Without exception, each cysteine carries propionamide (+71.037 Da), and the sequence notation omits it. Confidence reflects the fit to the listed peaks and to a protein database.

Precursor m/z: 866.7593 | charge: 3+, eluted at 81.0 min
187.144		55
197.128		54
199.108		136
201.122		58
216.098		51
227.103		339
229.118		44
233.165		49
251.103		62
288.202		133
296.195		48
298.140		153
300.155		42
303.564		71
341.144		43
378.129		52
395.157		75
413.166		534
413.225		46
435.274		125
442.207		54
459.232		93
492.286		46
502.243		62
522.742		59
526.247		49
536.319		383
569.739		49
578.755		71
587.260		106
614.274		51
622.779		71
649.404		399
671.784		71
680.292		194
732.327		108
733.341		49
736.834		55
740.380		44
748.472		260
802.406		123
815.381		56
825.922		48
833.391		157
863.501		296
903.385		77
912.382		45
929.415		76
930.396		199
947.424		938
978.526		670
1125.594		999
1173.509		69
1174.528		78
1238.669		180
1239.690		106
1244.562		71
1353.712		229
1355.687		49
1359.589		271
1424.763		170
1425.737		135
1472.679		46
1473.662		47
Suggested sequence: KGMGQTETNPEADLFDDVITFIR via the M+1 peak 90%
Modifications: none; Molecular formula: C113H177N29O39S; Calculated mass: 2596.2479 Da
Fragment ions: 199.108 [PE-CO internal], 201.122 [DL-CO internal], 216.098 [TN internal], 227.103 [PE internal], 229.118 [DL internal], 288.202 [y2+], 298.140 [PEA internal], 300.155 [ADL internal], 341.144 [NPE internal], 378.129 [FDD internal], 413.166 [PEAD internal], 435.274 [y3+], 502.243 [b5+], 522.742 [b10++], 526.247 [PEADL internal], 536.319 [y4+], 578.755 [b11-NH3++], 587.260 [b11++], 614.274 [b12-NH3++], 622.779 [b12++], 649.404 [y5+], 671.784 [b13-NH3++], 680.292 [b13++], 732.327 [b7+], 736.834 [b14++], 748.472 [y6+], 815.381 [b8-H2O+], 825.922 [y14++], 833.391 [b8+], 863.501 [y7+], 929.415 [b9-H2O+], 930.396 [b9-NH3+], 947.424 [b9+], 978.526 [y8+], 1125.594 [y9+], 1173.509 [b11+], 1238.669 [y10+], 1244.562 [b12+], 1353.712 [y11+], 1359.589 [b13+], 1424.763 [y12+], 1472.679 [b14+]

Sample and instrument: Species sampled: Bos taurus. Digestion protease: trypsin. Analysis was carried out on Q Exactive HF.